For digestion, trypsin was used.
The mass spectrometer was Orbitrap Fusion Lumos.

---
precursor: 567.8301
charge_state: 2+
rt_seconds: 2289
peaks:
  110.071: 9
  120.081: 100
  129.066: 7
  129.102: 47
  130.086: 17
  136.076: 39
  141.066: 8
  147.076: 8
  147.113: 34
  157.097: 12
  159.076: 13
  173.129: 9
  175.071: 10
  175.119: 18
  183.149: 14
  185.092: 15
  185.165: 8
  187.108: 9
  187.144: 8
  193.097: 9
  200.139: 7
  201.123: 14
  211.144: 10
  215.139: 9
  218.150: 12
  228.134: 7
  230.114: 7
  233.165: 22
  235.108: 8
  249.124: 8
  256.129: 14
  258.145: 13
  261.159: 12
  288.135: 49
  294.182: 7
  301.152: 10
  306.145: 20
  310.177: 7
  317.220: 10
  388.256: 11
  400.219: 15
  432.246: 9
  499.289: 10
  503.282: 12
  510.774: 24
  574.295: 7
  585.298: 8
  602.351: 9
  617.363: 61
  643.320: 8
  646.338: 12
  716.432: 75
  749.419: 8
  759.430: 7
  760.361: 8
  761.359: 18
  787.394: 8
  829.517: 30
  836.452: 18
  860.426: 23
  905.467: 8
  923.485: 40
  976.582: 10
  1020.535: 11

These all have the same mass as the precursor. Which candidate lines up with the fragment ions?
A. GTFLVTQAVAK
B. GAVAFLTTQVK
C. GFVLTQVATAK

A = GTFLVTQAVAK. Matched b and y ion counts: 10 for A, 3 for B and 3 for C.

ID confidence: 99%
Marked peaks: y1 = 147.113, y2 = 218.150, y3 = 317.220, y4 = 388.256, y6 = 617.363, y7 = 716.432, y8 = 829.517, y9 = 976.582, b2 = 159.076, b3 = 306.145, y1-H2O = 129.102, y1-NH3 = 130.086, y2-H2O = 200.139, y2-NH3 = 201.123, y5-NH3 = 499.289, b2-H2O = 141.066, b3-H2O = 288.135, int(TQ) = 230.114, int(FL-CO) = 233.165, int(TF) = 249.124, int(FL) = 261.159, int(TQA) = 301.152, int(VTQA) = 400.219, F immonium = 120.081